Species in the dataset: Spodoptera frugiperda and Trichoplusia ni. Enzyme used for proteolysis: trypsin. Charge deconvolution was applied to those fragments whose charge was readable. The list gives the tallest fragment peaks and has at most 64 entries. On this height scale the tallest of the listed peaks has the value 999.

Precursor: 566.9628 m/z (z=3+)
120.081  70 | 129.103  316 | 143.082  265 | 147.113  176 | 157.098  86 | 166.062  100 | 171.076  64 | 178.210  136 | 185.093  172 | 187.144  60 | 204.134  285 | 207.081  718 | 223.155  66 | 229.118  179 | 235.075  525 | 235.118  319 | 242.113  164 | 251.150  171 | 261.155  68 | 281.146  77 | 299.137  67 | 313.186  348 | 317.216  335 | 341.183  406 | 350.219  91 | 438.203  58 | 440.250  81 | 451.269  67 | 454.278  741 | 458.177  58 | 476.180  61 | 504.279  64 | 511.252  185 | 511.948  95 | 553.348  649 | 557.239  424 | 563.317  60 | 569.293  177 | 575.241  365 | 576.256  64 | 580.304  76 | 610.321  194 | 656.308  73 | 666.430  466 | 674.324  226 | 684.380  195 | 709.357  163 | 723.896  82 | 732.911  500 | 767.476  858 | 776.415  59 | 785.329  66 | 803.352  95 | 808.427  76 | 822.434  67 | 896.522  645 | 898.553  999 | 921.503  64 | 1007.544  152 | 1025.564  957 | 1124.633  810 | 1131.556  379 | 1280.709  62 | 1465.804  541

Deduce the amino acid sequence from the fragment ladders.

The precursor sits at m/z 566.9628 with charge 3+, so the neutral mass is 1697.867 Da.

y series from the C-terminal end, starting value H2O + H+ (19.018):
y1 147.113: +128.095 = K
y2 204.134: +57.021 = G
y3 317.216: +113.082 = L/I
y4 454.278: +137.062 = H
y5 553.348: +99.070 = V
y6 666.430: +113.082 = L/I
y7 767.476: +101.046 = T
y8 896.522: +129.046 = E
y9 1025.564: +129.042 = E
y10 1124.633: +99.069 = V
y12 1280.709: +156.076 = perhaps G + V (order unknown)
How far from the last y ion to MH+? 418.16 = a gap, not read here

For the b series, read from the N-terminus and start from a proton (1.007):
b2 235.075: +234.068 = perhaps M(+15.99) + S (order unknown)
b(n) 476.180: +241.105 = a gap, not read here
b(n) 575.241: +99.061 = V
b(n) 674.324: +99.083 = V
b(n) 803.352: +129.028 = E

Between the cleavages of b 235.075 and y 1280.709, by the precursor mass: 184.10 = perhaps P + S (order unknown)
Between the cleavages of b 476.180 and y 1280.709, by the precursor mass: 57.01 = G

Partial sequence: (234.068 Da)(184.10 Da)GVVEETLVHLGK. L is written for L/I.

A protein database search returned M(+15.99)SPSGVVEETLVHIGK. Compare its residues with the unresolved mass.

Gap 234.068 -> M(+15.99)S (234.067)
Gap 184.10 -> PS (184.085)
Its calculated mass is 1697.866 Da, and the precursor gives 1697.867.

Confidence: 0.99
Fragment annotation: y1 at 147.113; y2 at 204.134; y3 at 317.216; y4 at 454.278; y5 at 553.348; y6 at 666.430; y7 at 767.476; y8 at 896.522; y9 at 1025.564; y10 at 1124.633; y12 at 1280.709; y13^2+ at 684.380; y14^2+ at 732.911; y15^2+ at 776.415; b2 at 235.075; b5 at 476.180; b6 at 575.241; b7 at 674.324; b8 at 803.352; y1-18 at 129.103; y8-17^2+ at 440.250; y9-18 at 1007.544; y9-18^2+ at 504.279; y14-18^2+ at 723.896; b2-64 at 171.076; b5-18 at 458.177; b6-64 at 511.252; b6-18 at 557.239; b7-64 at 610.321; b7-18 at 656.308; a2 at 207.081; int. GV at 157.098; int. SP at 185.093; int. HI-28 at 223.155; int. VE at 229.118; int. PSG at 242.113; int. HI at 251.150; int. PSGV at 341.183; int. LVH at 350.219; int. TLVH at 451.269; int. PSGVVE at 569.293